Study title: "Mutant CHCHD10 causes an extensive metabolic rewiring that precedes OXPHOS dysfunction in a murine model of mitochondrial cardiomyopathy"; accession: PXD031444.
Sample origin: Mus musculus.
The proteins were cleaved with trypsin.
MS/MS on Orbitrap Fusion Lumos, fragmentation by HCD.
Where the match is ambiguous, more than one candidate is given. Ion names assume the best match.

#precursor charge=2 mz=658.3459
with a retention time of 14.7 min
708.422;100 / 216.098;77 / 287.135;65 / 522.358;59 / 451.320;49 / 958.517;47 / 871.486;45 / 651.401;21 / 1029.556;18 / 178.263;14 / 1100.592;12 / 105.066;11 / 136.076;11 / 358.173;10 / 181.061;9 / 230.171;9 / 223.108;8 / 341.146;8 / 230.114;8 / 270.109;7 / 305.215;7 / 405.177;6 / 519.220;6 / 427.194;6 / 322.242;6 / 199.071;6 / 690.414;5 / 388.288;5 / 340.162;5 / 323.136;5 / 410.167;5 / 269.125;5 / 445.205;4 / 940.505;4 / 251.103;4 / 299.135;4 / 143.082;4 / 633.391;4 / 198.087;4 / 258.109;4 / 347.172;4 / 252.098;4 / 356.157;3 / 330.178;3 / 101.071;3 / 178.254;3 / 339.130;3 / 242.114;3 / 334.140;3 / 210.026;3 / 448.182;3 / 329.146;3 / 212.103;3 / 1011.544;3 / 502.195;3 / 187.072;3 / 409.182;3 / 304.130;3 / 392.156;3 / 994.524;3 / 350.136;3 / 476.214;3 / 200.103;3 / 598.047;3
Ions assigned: 451.320 -> y1 +K(+304.21) | 522.358 -> y2 +A | 651.401 -> y3 +E | 708.422 -> y4 +G | 871.486 -> y5 +Y | 958.517 -> y6 +S | 1029.556 -> y7 +A | 1100.592 -> y8 +A | 216.098 -> b2 +SQ | 287.135 -> b3 +A | 358.173 -> b4 +A | 445.205 -> b5 +S | 633.391 -> y3-H2O | 690.414 -> y4-H2O | 940.505 -> y6-H2O | 1011.544 -> y7-H2O | 198.087 -> b2-H2O | 199.071 -> b2-NH3 | 269.125 -> b3-H2O | 270.109 -> b3-NH3 | 340.162 -> b4-H2O | 341.146 -> b4-NH3 | 427.194 -> b5-H2O | 330.178 -> a4 | 143.082 -> internal AA | 187.072 -> internal GE | 200.103 -> internal QA | 212.103 -> internal AAS-H2O | 223.108 -> internal SY-CO | 230.114 -> internal AAS | 251.103 -> internal SY | 258.109 -> internal GEA | 350.136 -> internal YGE | 101.071 -> Q immonium | 136.076 -> Y immonium | 305.215 -> cleaved tag
Best candidate: SQAASYGEAK(+304.21) - confident, 99%
Modified residues: a TMTpro tag on K10
Chemical formula: C50[13C]7H91N13[15N]2O20
Theoretical neutral mass: 1314.6740 Da
Mass error: +2.4 ppm
Source protein: Myomesin 2 (Myom2, Q14BI5)
Position in protein: 91-100
Order taken from the database: S1-Q2